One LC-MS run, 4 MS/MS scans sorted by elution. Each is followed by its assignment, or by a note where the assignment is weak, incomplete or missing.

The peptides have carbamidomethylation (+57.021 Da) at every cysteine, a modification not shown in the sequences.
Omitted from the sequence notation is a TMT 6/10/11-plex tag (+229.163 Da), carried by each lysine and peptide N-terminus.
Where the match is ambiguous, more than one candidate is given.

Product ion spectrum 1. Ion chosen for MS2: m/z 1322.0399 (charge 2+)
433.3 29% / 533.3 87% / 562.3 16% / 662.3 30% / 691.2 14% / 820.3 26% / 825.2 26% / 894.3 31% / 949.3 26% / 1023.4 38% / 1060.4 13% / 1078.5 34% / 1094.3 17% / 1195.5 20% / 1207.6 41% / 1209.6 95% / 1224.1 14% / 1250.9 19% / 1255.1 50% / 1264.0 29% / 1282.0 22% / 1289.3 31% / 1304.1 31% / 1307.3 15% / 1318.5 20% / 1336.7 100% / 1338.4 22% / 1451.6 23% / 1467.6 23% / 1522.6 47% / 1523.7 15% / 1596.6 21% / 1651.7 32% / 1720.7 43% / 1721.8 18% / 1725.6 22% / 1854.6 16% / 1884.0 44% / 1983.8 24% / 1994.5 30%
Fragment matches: y2 at 433.3 | y3 at 562.3 | y4 at 691.2 | y5 at 820.3 | y6 at 949.3 | y7 at 1078.5 | y8 at 1207.6 | y9 at 1336.7 | y10 at 1451.6 | y11 at 1522.6 | y12 at 1651.7 | b3 at 533.3 | b4 at 662.3 | b5 at 825.2 | y7-H2O at 1060.4 | y9-H2O at 1318.5 | y13-H3PO4 at 1720.7 | b6-H3PO4 at 894.3 | b7-H3PO4 at 1023.4 | b9-H3PO4 at 1209.6 | b10-H3PO4 at 1338.4 | b11-H3PO4 at 1467.6 | b12-H3PO4 at 1596.6 | b13-H3PO4 at 1725.6 | b14-H3PO4 at 1854.6 | b15-H3PO4 at 1983.8 | y11 13C at 1523.7 | y13-H3PO4 13C at 1721.8
Possible identities:
- STDEYS[Phospho]EADEEEEEEEGK: 0.98

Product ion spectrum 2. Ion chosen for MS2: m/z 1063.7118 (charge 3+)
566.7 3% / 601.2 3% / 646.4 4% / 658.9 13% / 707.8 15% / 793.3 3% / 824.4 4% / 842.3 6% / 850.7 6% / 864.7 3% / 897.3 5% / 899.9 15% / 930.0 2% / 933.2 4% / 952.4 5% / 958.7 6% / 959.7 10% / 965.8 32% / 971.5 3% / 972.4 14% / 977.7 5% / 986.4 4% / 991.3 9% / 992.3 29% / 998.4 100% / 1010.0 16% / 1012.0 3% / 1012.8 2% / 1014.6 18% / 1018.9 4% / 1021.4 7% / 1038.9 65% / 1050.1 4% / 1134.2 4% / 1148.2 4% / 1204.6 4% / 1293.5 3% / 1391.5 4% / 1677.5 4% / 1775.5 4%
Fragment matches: y9 at 1148.2 | y11 at 1391.5 | y15 at 1775.5 | b3 at 646.4 | b11(2+) at 899.9 | y9-H3PO4 at 1050.1 | y11-H3PO4 at 1293.5 | y15-H3PO4 at 1677.5 | b7-H3PO4(2+) at 658.9 | b10-H3PO4(2+) at 793.3 | b13-H3PO4(2+) at 972.4 | b17-H3PO4(2+) at 1204.6 | b7(2+) or b14-H2O(3+) at 707.8
Possible identities:
- DWDKES[Phospho]DGPDDSRPES[Phospho]ASDS[Phospho]DT[Phospho]: 0.30
- DWDKES[Phospho]DGPDDSRPES[Phospho]AS[Phospho]DSDT[Phospho]: 0.20
- DWDKES[Phospho]DGPDDSRPES[Phospho]AS[Phospho]DS[Phospho]DT: 0.20
- DWDKES[Phospho]DGPDDSRPESAS[Phospho]DS[Phospho]DT[Phospho]: 0.15
The site of the modification is ambiguous.

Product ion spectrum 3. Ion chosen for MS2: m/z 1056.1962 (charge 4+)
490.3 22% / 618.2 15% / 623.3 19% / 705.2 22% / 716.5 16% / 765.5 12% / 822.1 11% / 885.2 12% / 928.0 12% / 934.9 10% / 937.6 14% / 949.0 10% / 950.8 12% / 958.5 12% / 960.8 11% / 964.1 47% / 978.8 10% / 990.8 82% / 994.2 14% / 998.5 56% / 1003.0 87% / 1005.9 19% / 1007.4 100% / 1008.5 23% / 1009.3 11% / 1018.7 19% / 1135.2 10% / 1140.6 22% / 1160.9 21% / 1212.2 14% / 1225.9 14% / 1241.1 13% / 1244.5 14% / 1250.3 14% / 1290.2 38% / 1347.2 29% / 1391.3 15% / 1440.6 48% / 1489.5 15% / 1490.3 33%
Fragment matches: y2 at 490.3 | y3 at 618.2 | y4 at 705.2 | y8 at 1244.5 | y11(2+) at 765.5 | y18(3+) at 885.2 | b12(2+) at 964.1 | b15(2+) at 1160.9 | b16(2+) at 1225.9 | b17(2+) at 1290.2 | b18(2+) at 1347.2 | b21(2+) at 1489.5 | y11-H3PO4(2+) at 716.5 | b13-H3PO4(2+) at 998.5 | b17-H3PO4(2+) at 1241.1 | b20-H3PO4(2+) at 1391.3 | y9-H3PO4(2+) or y8(2+) at 623.3 | b10 or b21-H3PO4(2+) at 1440.6
Possible identities:
- EQPEMEDANS[Phospho]EKS[Phospho]INEENGEVS[Phospho]EDQSQNK: 0.50
- EQPEMEDANS[Phospho]EKS[Phospho]INEENGEVSEDQS[Phospho]QNK: 0.20
The site of the modification is ambiguous.

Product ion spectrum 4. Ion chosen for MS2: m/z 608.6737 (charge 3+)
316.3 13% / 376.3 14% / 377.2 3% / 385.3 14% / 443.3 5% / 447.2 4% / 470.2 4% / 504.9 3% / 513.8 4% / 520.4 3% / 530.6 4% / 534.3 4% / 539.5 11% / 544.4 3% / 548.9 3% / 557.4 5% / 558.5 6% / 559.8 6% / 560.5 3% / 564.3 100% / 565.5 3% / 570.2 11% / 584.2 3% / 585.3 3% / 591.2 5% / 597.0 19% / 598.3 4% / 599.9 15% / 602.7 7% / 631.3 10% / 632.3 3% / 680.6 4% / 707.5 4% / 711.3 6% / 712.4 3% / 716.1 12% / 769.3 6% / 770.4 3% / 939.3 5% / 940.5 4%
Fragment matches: y1 at 376.3 | y2 at 447.2 | y3 at 534.3 | y4 at 631.3 | y4(2+) at 316.3 | y9(2+) at 557.4 | b4 at 598.3 | b5 at 711.3 | b8(2+) at 470.2 | b9(2+) at 513.8 | b11-H3PO4(2+) at 597.0 | b13-H2O(2+) at 716.1 | y1 13C at 377.2 | y4 13C at 632.3
Possible identities:
- LLAALGGNSS[Phospho]PSAK: 0.90
- LLAALGGNS[Phospho]SPSAK: 0.10
The site of the modification is ambiguous.

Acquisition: Sampled organism(s): Homo sapiens. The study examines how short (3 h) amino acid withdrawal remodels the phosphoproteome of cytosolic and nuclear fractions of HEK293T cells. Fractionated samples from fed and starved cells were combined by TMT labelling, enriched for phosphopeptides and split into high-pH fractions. Experimental condition: strain: HEK293T; material: cells; extract: phosphopeptide enrichment (Fe-NTA); fraction: 1. Digest: trypsin. These are CID spectra acquired on Orbitrap Fusion Lumos. Fragment masses are of low resolution, good to about 0.5 m/z.